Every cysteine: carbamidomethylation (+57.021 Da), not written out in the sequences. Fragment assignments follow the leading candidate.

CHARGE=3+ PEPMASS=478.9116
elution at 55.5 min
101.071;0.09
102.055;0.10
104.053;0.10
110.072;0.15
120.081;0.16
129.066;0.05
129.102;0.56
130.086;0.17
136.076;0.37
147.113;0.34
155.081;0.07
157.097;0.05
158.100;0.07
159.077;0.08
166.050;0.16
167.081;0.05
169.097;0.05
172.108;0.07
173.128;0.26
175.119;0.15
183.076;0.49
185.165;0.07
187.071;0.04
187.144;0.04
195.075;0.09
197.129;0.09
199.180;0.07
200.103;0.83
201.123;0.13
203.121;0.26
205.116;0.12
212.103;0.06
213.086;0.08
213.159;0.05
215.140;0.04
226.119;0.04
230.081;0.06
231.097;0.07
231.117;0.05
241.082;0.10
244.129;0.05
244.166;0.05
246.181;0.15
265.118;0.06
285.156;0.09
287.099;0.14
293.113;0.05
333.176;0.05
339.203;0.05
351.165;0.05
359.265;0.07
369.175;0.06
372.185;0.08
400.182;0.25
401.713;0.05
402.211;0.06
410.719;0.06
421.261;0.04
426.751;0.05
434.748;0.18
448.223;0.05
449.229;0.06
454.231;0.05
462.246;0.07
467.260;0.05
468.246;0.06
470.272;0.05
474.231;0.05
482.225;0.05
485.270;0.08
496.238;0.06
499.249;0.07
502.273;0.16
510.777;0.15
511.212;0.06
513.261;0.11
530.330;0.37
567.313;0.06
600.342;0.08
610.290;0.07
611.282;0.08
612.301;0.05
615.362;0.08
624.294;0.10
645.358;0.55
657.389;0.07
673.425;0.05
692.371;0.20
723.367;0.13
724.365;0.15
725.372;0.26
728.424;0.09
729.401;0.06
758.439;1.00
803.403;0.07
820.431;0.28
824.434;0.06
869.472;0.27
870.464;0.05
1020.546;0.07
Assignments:
imm Q: 101.071
a1: 102.055
y1-H2O: 129.102
y1-NH3: 130.086
imm Y: 136.076
y1: 147.113
a2: 231.097
b2-H2O: 241.082
y6-H2O 2+: 401.713
y6 2+: 410.719
y7 2+: 467.260
y8 2+: 510.777
y5: 692.371
y6-NH3: 803.403
y6: 820.431
y8: 1020.546
Ranked matches: {"EEGVSLQYRPEK": 0.90}
Formula: C62H99N17O22; Monoisotopic mass: 1433.7151 Da; Precursor error: -1.5 ppm; Bonds covered: 5 of 11; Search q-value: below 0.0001; Observed mass: 1433.713 Da; Order not fixed by the main ion series: E1-V4, Y8-E11

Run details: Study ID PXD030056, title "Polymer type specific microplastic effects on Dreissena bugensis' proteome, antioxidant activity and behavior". Material from Dreissena rostriformis bugensis was analysed. Recorded for this sample: material: digestive gland. Protein cleavage by trypsin. Instrument | Q Exactive HF-X.